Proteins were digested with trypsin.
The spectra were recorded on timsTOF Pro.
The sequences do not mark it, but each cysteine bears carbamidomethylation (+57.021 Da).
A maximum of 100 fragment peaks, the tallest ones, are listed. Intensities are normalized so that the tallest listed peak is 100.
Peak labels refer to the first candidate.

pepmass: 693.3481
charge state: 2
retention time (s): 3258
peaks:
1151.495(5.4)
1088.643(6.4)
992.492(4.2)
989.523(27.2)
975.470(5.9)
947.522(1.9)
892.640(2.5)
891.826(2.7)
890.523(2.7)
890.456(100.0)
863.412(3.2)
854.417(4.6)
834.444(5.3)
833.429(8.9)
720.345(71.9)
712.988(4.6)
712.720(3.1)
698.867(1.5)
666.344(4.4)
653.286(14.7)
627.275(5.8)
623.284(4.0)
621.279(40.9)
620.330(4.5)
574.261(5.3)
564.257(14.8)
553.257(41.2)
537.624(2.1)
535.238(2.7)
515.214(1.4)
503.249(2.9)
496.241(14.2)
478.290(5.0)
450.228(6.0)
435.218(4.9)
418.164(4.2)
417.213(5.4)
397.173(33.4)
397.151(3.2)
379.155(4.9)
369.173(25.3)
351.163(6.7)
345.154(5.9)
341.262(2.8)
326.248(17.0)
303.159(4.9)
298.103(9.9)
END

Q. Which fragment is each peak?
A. 435.218 y5, 564.257 y6 +E, 621.279 y7 +G, 720.345 y8 +V, 833.429 y9 +I, 890.456 y10 +G, 989.523 y11 +V, 298.103 b3 +(-17.03)-QGE, 397.173 b4 +V, 496.241 b5 +V, 553.257 b6 +G, 666.344 b7 +I, 417.213 y5-H2O, 379.155 b4-H2O, 369.173 a4

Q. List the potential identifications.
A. (-17.03)-QGEVVGIVGESGSGK [99%]

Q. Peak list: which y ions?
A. y5, y6, y7, y8, y9, y10 and y11.

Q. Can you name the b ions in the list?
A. b3, b4, b5, b6 and b7.

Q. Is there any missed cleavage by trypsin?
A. It has none.